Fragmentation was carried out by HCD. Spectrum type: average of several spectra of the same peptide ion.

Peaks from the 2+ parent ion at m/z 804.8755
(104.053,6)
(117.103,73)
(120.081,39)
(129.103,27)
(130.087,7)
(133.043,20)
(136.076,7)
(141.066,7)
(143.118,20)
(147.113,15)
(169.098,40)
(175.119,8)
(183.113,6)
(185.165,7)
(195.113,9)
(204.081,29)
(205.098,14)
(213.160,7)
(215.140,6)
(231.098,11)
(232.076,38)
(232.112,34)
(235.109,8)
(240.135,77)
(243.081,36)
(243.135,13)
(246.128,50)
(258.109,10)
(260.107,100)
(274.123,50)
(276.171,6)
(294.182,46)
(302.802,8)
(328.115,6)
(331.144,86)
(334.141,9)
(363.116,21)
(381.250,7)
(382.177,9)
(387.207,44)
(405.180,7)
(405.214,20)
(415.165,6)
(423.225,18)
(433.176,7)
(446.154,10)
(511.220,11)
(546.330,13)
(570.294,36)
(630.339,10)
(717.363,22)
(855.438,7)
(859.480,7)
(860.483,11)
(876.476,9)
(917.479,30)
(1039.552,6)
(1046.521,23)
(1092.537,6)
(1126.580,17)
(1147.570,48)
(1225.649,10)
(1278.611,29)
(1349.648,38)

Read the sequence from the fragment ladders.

At charge 2+, a precursor m/z of 804.8755 gives a neutral mass of 1607.736 Da.

Here is the y series, read from the C-terminus and starting from water plus a proton (19.018):
y1 147.113: +128.095 = K
y2 294.182: +147.069 = F
y3 423.225: +129.043 = E
y4 570.294: +147.069 = F
y5 717.363: +147.069 = F
y7 917.479: +200.116 = possibly L/I + S, or T + V
y8 1046.521: +129.042 = E
y9 1147.570: +101.049 = T
y10 1278.611: +131.041 = M
y11 1349.648: +71.037 = A
The gap from the last y ion to the whole peptide (MH+) is 259.10, which corresponds to possibly C + R, or M + Q

Series: b; read from: N-terminus; start: a proton (1.007):
b2 260.107: +259.100 = possibly C + R, or M + Q
b3 331.144: +71.037 = A

Putting the steps together: {259.100}AMTE{200.116}FFEFK. This is not a full sequence.

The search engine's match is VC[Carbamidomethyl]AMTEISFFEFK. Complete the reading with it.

259.100: VC[Carbamidomethyl], 259.099 by calculation
200.116: IS, 200.116 by calculation
Whole peptide: calculated 1607.736 Da, measured 1607.736.

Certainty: firm
Ions assigned:
104.053 → imm M
120.081 → imm F
129.103 → y1-H2O
130.087 → y1-NH3
133.043 → imm C(cam)
147.113 → y1
204.081 → int. C[Carbamidomethyl]A-CO
215.140 → int. EI-CO
231.098 → int. TE
232.076 → int. C[Carbamidomethyl]A
232.112 → a2
235.109 → int. SF
243.135 → int. EI
260.107 → b2
276.171 → y2-H2O
294.182 → y2
331.144 → b3
363.116 → int. C[Carbamidomethyl]AM
382.177 → int. SFF
405.214 → y3-H2O
423.225 → y3
433.176 → int. AMTE
511.220 → int. SFFE
570.294 → y4
717.363 → y5
917.479 → y7
1046.521 → y8
1147.570 → y9
1278.611 → y10
1349.648 → y11